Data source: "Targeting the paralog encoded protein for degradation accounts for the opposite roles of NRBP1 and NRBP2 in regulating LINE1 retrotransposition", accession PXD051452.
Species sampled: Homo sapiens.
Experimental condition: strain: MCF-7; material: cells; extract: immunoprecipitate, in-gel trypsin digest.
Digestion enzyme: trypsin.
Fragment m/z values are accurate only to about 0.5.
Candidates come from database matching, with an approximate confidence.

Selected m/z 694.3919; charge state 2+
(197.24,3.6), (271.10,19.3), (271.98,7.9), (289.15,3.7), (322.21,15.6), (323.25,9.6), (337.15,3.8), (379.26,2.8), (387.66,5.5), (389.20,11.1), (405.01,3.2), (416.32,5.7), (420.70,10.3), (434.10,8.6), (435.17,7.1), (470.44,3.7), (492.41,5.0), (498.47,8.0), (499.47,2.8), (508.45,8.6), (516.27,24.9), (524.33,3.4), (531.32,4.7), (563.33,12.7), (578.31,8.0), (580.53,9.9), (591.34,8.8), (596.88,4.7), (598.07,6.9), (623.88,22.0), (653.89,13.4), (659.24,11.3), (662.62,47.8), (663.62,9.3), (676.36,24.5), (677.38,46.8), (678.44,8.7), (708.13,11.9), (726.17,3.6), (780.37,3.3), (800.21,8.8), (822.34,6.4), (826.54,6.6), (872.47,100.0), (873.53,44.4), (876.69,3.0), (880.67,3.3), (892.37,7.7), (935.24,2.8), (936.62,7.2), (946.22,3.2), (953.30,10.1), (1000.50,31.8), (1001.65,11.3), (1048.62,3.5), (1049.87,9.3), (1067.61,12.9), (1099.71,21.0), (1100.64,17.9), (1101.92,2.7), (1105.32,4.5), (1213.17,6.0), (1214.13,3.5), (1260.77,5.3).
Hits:
  (ac)-VM(ox)VQPINLIFR, 0.65
Measured neutral mass: 1386.769 Da
Identified fragments: y2 (322.21); y5 (662.62); y7 (872.47); y8 (1000.50); y9 (1099.71); y10^2 (623.88); b2 (289.15); b4 (516.27); b8 (953.30); y4-17 (531.32); b2-18 (271.10); b7-18 (822.34); b8-17 (936.62); b9-18 (1048.62); y5 M+1 (663.62); y7 M+1 (873.53); y8 M+1 (1001.65); y9 M+1 (1100.64)